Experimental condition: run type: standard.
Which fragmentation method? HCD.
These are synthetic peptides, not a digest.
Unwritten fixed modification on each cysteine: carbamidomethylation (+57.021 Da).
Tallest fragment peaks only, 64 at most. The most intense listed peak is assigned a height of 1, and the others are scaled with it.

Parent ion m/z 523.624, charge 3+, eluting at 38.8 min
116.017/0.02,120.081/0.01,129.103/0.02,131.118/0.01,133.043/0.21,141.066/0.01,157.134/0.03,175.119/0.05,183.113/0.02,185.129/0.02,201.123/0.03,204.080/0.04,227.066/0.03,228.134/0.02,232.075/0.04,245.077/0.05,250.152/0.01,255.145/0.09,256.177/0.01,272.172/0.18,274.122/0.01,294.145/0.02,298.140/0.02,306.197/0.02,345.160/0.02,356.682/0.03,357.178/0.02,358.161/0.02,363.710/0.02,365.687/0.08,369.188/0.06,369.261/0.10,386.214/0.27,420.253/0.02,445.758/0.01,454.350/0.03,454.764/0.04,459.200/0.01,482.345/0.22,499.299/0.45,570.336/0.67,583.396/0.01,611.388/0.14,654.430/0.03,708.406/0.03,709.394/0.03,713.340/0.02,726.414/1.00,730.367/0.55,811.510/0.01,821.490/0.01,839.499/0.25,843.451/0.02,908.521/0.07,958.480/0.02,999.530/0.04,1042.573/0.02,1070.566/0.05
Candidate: RVLIEDLCAINPR
Certainty: secure, 99%
Alternative assignments: nothing close
PTMs: only the fixed ones | Chemical formula: C67H117N21O20S | Matched intensity: 94% | Measured neutral mass: 1567.850 Da | Order taken from the database: R1-V2
Fragment assignments: y1 (175.119), y2 (272.172), y3 (386.214), y4 (499.299), y4++ (250.152), y5 (570.336), y6 (730.367), y6++ (365.687), y7 (843.451), y8 (958.480), b2 (256.177), b3 (369.261), b4 (482.345), b5 (611.388), b5++ (306.197), b6 (726.414), b6++ (363.710), b7 (839.499), b7++ (420.253), b8 (999.530), b9 (1070.566), y2-NH3 (255.145), y3-NH3 (369.188), y6-NH3 (713.340), y6-NH3++ (357.178), b2-NH3++ (120.081), b6-H2O (708.406), b6-NH3 (709.394), b7-H2O (821.490), a4 (454.350), a5 (583.396), a9 (1042.573), internal AI-CO (157.134), internal AI (185.129), internal CA-CO (204.080), internal ED-H2O (227.066), internal IN (228.134), internal CA (232.075), internal ED (245.077), internal LC (274.122), internal LCA (345.160), internal IED (358.161), internal CAIN (459.200), Imm-C(cam) (133.043)